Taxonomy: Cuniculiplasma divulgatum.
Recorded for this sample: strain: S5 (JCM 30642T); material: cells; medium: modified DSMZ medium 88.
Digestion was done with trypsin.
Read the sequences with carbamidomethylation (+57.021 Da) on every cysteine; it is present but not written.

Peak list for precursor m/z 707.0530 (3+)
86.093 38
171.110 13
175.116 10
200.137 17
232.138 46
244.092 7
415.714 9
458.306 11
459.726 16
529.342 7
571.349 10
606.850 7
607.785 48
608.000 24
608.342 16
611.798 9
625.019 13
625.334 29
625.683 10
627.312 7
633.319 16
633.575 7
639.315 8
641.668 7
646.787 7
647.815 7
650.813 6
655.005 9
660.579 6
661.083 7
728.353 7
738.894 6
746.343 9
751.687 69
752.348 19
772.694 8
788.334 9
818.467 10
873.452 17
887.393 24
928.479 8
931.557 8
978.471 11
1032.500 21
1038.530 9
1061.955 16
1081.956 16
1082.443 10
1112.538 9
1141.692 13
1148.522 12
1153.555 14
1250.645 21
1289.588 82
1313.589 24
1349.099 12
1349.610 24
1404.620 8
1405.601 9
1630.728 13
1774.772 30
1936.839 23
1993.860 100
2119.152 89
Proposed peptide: TKDFAGMQVPIILTVTDAAK [weak]
Measured neutral mass: 2118.137 Da
Assignments: 818.467 = y(8); 931.557 = y(9) +I; 1141.692 = y(11) +PI; 571.349 = y(11)(2+); 978.471 = b(9); 2119.152 = precursor